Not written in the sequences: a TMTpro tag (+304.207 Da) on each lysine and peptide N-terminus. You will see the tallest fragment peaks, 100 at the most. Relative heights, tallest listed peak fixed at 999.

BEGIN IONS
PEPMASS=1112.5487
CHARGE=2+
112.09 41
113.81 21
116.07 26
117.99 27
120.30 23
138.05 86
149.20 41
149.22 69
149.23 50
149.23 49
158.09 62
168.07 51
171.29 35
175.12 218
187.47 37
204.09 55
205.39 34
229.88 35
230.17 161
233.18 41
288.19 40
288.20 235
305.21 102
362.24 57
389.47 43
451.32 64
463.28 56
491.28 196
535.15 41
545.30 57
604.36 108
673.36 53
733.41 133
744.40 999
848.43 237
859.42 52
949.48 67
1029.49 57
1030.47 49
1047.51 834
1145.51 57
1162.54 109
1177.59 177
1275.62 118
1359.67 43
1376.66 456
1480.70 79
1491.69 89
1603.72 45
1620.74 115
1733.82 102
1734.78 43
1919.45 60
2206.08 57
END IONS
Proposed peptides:
* GELEDTLDSTN[Deamidated]AQQELR - 0.99
Modifications: deamidation on N11; Mass error: +0.0 ppm; Intensity explained: 79%; Protein: Myosin-14 (Myh14, Q6URW6); Location: 1174-1190; Taxon: Mus musculus; Precursor neutral mass: 2223.083 Da
Marked peaks:
744.40: y6
1047.51: y9
1376.66: y12
848.43: b5
288.20: y2
175.12: y1
491.28: b2
1177.59: b8
733.41: b4
1275.62: y11
1620.74: y14
1162.54: y10
604.36: b3
1733.82: y15
305.21: cleaved tag
1491.69: y13
1480.70: b11
949.48: b6
158.09: y1-17
545.30: y4
1145.51: y10-17
362.24: b1
1029.49: y9-18
463.28: a2
673.36: y5
859.42: y7
1603.72: y14-17
112.09: immonium R-17

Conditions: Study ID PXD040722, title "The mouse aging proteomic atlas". Organism of origin: Mus musculus. Tissue pulverised in liquid nitrogen; whole-tissue lysate in Laemmli buffer or low-soluble fraction after SDS/water washes; S-Trap trypsin digestion, TMT16plex labelling, high-pH RP fractionation; nano-LC C18 on Orbitrap Fusion Lumos, positive DDA. Sample conditions: strain: C57BL/6J; genotype: wild type; mixed in run: ages 6, 15, 24 and 30 months. Protein digestion was performed with trypsin. Run on Orbitrap Fusion Lumos.